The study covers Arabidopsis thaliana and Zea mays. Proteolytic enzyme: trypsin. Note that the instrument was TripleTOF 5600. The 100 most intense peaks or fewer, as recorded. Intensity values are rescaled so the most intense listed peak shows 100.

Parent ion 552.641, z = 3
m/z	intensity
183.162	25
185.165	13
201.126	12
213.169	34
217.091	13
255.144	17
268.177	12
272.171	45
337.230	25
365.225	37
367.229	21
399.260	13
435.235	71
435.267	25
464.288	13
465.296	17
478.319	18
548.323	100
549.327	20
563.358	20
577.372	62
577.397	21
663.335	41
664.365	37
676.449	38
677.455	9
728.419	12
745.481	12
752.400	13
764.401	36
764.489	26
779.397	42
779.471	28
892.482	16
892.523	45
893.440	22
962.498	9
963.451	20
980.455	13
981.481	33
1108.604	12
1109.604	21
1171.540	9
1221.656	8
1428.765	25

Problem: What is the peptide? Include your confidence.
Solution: LPPGIVVSETDLYPR
Probability: 0.99
Competing matches: n/a

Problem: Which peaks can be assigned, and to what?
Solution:
ion	m/z
y2-NH3	255.144
y2	272.171
a4	337.230
b4	365.225
IVVS internal	399.260
y3	435.235
PPGIV internal	464.288
b5	478.319
y4	548.323
y4 M+1	549.327
PPGIVV internal	563.358
b6	577.372
y5	663.335
b7	676.449
b7 M+1	677.455
b8-H2O	745.481
y6	764.401
b9	892.523
y7	893.440
y8-H2O	962.498
y8-NH3	963.451
y8	980.455
b11	1108.604
b12	1221.656
y13-NH3	1428.765

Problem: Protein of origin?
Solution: Lysine ketoglutarate reductase trans-splicing protein (ZEAMMB73_Zm00001d050633, A0A1D6Q2R6, Zea mays), residues 136 to 150; number of other genes with the same peptide: 5.

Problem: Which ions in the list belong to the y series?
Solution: y2, y3, y4, y5, y6, y7 and y8.

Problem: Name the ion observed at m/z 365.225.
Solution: That peak, m/z 365.225, is b4: the first 4 residues (LPPG), charge 1+.

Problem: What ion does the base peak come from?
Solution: At m/z 548.323: y4, corresponding to the last 4 residues (LYPR), charge 1+.